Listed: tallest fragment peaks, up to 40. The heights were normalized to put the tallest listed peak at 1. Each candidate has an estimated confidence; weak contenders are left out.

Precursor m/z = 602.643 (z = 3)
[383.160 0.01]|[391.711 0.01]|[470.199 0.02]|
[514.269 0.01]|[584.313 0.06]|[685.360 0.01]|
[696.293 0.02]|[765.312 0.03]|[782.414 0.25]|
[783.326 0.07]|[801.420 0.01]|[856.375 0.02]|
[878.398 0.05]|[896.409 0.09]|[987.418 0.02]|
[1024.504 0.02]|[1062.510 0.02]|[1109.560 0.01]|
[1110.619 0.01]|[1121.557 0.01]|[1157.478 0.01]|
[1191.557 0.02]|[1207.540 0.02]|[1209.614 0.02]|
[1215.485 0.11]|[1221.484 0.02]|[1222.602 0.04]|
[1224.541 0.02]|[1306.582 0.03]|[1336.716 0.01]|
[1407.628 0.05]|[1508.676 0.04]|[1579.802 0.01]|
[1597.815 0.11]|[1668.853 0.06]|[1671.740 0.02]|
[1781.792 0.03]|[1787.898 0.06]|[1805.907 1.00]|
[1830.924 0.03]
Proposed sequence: HASSSPESLKPTPAPGSR
Probability: 99%
Mods: none
Elemental formula: C76H124N24O27
Intensity explained: 77%
Protein: Serine/arginine repetitive matrix protein 2 (Srrm2, Q8BTI8)
Location: 431-448
Organism: Mus musculus
Observed mass: 1804.907 Da
Order taken from the database: P6-E7, P13-R18
Fragment annotation:
[383.160 0.01] (b8-18^2+)|[391.711 0.01] (y8^2+)|[470.199 0.02] (b5)|
[514.269 0.01] (unassigned)|[584.313 0.06] (y6)|[685.360 0.01] (y7)|
[696.293 0.02] (b7)|[765.312 0.03] (b8-18)|[782.414 0.25] (y8)|
[783.326 0.07] (b8)|[801.420 0.01] (unassigned)|[856.375 0.02] (unassigned)|
[878.398 0.05] (b9-18)|[896.409 0.09] (b9)|[987.418 0.02] (unassigned)|
[1024.504 0.02] (b10)|[1062.510 0.02] (unassigned)|[1109.560 0.01] (unassigned)|
[1110.619 0.01] (y11)|[1121.557 0.01] (b11)|[1157.478 0.01] (unassigned)|
[1191.557 0.02] (unassigned)|[1207.540 0.02] (unassigned)|[1209.614 0.02] (unassigned)|
[1215.485 0.11] (unassigned)|[1221.484 0.02] (unassigned)|[1222.602 0.04] (b12)|
[1224.541 0.02] (unassigned)|[1306.582 0.03] (unassigned)|[1336.716 0.01] (y13)|
[1407.628 0.05] (unassigned)|[1508.676 0.04] (unassigned)|[1579.802 0.01] (y16-18)|
[1597.815 0.11] (y16)|[1668.853 0.06] (y17)|[1671.740 0.02] (unassigned)|
[1781.792 0.03] (unassigned)|[1787.898 0.06] (unassigned)|[1805.907 1.00] (precursor)|
[1830.924 0.03] (unassigned)

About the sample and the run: Organism(s): Mus musculus. The proteins were cleaved with trypsin. The instrument was timsTOF Pro 2. Fragment peaks have been charge-reduced to 1+ wherever their charge could be determined.